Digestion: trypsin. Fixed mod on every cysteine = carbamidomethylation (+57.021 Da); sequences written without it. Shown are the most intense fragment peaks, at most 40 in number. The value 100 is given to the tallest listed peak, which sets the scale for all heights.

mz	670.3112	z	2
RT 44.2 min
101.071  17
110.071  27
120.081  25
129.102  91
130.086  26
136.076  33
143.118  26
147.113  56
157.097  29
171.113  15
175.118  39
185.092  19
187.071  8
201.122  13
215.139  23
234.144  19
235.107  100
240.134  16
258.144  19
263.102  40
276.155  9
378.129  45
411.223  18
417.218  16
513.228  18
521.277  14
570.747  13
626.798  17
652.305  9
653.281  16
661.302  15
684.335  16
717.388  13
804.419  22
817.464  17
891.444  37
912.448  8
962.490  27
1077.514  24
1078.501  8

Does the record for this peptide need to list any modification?
Yes, record oxidation on M8.

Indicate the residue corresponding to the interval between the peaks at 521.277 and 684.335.
The peaks are 163.058 apart, matching tyrosine (Y) with residue mass 163.063.

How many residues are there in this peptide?
11 residues.

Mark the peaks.
101.07 (Q immonium) | 129.10 (y1-H2O+) | 130.09 (y1-NH3+) | 136.08 (Y immonium) | 147.11 (y1+) | 157.10 (a2+) | 185.09 (b2+) | 258.14 (y2-NH3+) | 521.28 (y4+) | 626.80 (y10++) | 661.30 (parent-H2O++) | 684.34 (y5+) | 912.45 (y7+)

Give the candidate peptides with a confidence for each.
SPNEDIYM[+15.9949]VQK, almost certain, 99%

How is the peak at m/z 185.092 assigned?
That peak, m/z 185.092, is b2+: the first 2 residues (SP), charge 1+.

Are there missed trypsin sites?
None were missed.

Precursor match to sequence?
The m/z should be 670.3136 in theory, so the error is -3.5 ppm.

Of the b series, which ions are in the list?
b2.